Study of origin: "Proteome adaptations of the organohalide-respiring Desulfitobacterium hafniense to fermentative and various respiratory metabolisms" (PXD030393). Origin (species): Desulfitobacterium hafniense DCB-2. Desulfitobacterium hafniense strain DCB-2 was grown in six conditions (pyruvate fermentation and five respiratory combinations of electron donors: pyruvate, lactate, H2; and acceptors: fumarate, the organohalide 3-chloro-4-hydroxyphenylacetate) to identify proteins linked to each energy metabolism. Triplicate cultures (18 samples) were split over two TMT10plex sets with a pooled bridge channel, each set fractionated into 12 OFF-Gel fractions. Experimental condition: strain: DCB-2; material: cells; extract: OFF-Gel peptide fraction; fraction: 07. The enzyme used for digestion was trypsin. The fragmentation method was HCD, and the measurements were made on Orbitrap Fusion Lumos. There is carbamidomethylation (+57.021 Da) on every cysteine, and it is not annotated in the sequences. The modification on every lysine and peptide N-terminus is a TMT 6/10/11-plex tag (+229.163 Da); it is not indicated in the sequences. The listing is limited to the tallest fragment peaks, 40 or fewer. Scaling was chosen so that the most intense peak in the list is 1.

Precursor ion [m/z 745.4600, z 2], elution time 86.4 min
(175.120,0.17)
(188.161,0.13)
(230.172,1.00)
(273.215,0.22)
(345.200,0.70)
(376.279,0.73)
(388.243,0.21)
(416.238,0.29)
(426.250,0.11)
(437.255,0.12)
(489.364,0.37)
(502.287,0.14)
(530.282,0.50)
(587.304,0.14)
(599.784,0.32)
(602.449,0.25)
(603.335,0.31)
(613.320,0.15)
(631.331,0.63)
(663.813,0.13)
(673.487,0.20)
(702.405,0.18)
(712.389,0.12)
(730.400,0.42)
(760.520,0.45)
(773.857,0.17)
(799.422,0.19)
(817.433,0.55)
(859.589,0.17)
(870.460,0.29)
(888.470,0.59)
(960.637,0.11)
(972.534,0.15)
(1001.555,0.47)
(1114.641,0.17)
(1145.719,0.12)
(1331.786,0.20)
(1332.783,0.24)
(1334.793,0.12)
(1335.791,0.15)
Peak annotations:
- y1+ +K, 376.279
- y2+ +I, 489.364
- y3+ +L, 602.449
- y4+ +A, 673.487
- y5+ +S, 760.520
- y6+ +V, 859.589
- y7+ +T, 960.637
- y9+ +AN, 1145.719
- b1+ +D, 345.200
- b2+ +A, 416.238
- b3+ +N, 530.282
- b4+ +T, 631.331
- b5+ +V, 730.400
- b6+ +S, 817.433
- b7+ +A, 888.470
- b8+ +L, 1001.555
- b9+ +I, 1114.641
- b4-H2O+, 613.320
- b5-H2O+, 712.389
- b6-H2O+, 799.422
- b7-H2O+, 870.460
- a2+, 388.243
- a3+, 502.287
- a4+, 603.335
- a5+, 702.405
- whole tag, 230.172
Candidates, best first:
#1 DANTVSALIK (high)
PTMs: only the fixed ones
Chemical formula: C60[13C]8H118N14[15N]2O20
Intensity explained: 80%
Backbone bonds with an ion: 9 of 9
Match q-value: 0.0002
Neutral mass: 1488.905 Da
Order not fixed by the main ion series: none